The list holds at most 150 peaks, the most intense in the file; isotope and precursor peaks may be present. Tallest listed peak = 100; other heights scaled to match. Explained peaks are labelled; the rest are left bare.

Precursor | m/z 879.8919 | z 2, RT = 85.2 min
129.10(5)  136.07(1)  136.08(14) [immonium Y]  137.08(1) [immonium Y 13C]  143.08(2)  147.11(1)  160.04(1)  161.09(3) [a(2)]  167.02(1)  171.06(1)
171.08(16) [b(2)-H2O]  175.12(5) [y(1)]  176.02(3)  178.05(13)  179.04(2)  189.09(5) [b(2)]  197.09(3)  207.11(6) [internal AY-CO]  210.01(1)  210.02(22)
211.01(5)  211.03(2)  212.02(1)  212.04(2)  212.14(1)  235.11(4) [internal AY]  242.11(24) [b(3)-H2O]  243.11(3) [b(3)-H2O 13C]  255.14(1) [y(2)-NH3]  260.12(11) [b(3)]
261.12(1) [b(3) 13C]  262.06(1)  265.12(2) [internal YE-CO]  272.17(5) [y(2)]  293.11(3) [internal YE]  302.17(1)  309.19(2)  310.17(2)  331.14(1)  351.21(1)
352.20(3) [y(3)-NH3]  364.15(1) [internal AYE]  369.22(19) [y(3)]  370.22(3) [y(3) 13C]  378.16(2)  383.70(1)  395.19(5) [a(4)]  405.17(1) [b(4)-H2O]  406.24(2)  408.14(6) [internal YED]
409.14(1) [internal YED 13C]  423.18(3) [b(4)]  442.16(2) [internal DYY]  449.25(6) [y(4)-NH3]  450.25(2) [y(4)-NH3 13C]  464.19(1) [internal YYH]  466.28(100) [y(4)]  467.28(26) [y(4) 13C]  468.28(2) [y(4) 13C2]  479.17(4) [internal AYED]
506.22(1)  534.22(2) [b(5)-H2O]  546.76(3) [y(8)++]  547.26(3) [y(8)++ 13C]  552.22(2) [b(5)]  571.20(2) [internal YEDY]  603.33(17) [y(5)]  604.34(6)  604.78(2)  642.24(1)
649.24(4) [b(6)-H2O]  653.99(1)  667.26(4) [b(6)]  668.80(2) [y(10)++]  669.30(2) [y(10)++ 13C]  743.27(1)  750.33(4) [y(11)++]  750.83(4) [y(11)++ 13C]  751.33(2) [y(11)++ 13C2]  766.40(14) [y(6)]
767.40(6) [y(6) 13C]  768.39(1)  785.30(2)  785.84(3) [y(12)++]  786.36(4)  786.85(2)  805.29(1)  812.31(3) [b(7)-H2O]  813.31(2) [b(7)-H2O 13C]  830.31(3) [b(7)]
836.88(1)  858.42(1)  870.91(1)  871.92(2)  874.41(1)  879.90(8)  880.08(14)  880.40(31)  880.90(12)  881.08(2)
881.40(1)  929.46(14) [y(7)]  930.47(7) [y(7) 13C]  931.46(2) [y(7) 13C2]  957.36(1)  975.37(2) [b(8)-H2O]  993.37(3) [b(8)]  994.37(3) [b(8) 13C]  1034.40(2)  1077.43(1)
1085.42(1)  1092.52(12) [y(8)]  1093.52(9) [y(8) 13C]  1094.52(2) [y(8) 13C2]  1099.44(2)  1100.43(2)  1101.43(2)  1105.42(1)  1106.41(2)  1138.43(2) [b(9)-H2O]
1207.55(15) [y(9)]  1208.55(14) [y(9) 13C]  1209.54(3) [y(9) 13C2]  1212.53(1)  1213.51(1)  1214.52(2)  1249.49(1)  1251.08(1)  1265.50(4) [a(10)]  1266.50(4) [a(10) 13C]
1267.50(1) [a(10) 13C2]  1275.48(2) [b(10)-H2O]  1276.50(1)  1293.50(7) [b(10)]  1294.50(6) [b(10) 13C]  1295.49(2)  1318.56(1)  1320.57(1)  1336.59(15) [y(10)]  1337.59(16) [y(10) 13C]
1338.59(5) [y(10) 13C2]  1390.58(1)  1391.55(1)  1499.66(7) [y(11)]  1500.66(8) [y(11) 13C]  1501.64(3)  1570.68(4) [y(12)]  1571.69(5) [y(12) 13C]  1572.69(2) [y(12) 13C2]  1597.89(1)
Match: STAYEDYYYHPPPR, firm
Mods: none
Elemental formula: C82H107N19O25
Error: +0.4 ppm
Matched intensity: 72%
Cleavages seen: 12 of 13
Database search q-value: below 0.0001
Neutral mass: 1757.769 Da
Order taken from the database: S1-T2

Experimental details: The study's record names Homo sapiens and Mus musculus. The sample was digested using trypsin. Which instrument? Q Exactive.